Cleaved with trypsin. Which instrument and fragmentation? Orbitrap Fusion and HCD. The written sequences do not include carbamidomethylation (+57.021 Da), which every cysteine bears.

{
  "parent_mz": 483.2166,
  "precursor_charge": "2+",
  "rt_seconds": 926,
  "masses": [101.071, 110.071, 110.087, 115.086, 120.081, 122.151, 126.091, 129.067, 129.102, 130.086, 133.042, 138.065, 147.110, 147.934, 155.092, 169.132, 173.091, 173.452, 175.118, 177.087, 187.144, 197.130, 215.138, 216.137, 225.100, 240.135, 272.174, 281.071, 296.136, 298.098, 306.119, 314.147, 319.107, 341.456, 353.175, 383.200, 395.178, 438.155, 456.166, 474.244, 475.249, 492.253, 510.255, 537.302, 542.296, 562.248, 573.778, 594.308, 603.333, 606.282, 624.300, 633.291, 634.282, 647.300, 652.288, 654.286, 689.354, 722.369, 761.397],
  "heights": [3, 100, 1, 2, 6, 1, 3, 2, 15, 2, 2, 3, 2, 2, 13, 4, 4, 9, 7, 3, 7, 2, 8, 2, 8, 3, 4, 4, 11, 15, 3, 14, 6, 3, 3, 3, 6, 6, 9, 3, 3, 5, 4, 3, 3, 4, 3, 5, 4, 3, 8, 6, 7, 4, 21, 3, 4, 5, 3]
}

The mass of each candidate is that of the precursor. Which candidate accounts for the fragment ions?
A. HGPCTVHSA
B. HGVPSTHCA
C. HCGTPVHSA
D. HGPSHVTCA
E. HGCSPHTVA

C = HCGTPVHSA. The counts of b and y ions that match are 4 for A, 0 for B, 6 for C, 0 for D and 0 for E.

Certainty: 90%
Marked peaks:
* 110.071 = imm. H
* 133.042 = imm. C(cam)
* 169.132 = internal-PV-CO
* 177.087 = y2
* 197.130 = internal-PV
* 225.100 = internal-HS
* 296.136 = y3-H2O
* 298.098 = b2
* 314.147 = y3
* 319.107 = internal-CGT
* 395.178 = b7^2
* 438.155 = b4-H2O
* 456.166 = b4
* 492.253 = y5-H2O
* 634.282 = b6-H2O
* 652.288 = b6